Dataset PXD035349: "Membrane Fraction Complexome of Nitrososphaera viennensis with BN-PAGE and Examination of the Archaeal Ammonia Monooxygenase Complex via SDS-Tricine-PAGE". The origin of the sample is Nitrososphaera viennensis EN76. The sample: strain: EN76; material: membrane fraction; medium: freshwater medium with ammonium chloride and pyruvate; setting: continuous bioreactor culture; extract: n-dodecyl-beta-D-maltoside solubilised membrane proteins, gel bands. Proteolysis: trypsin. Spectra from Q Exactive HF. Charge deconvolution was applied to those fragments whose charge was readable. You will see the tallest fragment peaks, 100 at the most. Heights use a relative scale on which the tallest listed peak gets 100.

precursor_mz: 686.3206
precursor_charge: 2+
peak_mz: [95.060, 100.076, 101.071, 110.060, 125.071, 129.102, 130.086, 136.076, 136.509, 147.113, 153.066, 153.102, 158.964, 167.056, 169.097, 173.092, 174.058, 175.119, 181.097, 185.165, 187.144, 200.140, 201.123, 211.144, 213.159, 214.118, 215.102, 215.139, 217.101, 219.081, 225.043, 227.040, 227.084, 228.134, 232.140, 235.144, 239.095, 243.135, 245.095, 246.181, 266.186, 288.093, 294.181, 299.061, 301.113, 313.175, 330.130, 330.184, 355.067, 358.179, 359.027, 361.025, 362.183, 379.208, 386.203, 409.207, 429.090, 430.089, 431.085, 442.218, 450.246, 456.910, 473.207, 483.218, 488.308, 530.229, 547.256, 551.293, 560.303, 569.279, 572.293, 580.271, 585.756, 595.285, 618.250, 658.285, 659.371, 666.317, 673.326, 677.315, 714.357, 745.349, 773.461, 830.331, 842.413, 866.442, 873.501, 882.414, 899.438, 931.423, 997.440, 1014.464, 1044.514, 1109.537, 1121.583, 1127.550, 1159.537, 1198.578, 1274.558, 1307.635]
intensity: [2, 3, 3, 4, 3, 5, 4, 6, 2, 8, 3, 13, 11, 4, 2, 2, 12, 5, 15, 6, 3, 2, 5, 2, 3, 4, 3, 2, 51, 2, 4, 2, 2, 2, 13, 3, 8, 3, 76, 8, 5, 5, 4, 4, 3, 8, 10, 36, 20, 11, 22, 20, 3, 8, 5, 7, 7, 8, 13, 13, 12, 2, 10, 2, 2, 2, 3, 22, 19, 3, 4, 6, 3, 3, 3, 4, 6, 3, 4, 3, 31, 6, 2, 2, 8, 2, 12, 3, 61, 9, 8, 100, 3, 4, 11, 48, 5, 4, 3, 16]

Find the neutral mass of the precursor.
(m/z − 1.00728) × 2 = 1370.627 Da.

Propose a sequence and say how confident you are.
(+26)-M(ox)ALDGQYTAFGR [90%]

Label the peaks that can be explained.
1014.464 = y_9 | 245.095 = b_2 | 899.438 = y_8 | 217.101 = a_2 | 1127.550 = y_10 | 330.184 = a_3 | 714.357 = y_6 | 551.293 = y_5 | 181.097 = b_2-CH4SO | 232.140 = y_2 | 450.246 = y_4 | 174.058 = b_1 | 358.179 = b_3 | 473.207 = b_4 | 379.208 = y_3 | 842.413 = y_7 | 997.440 = y_9-NH3 | 409.207 = b_4-CH4SO | 136.076 = immonium Y | 175.119 = y_1 | 658.285 = b_6 | 1198.578 = y_11 | 1109.537 = y_10-H2O | 294.181 = b_3-CH4SO | 301.113 = internal-DGQ | 882.414 = y_8-NH3 | 362.183 = y_3-NH3 | 101.071 = immonium Q | 677.315 = p-H2O^2 | 173.092 = internal-TA | 530.229 = b_5 | 227.084 = b_2-H2O

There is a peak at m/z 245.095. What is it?
The ion b_2 accounts for m/z 245.095: the first 2 residues (MA), charge 1+.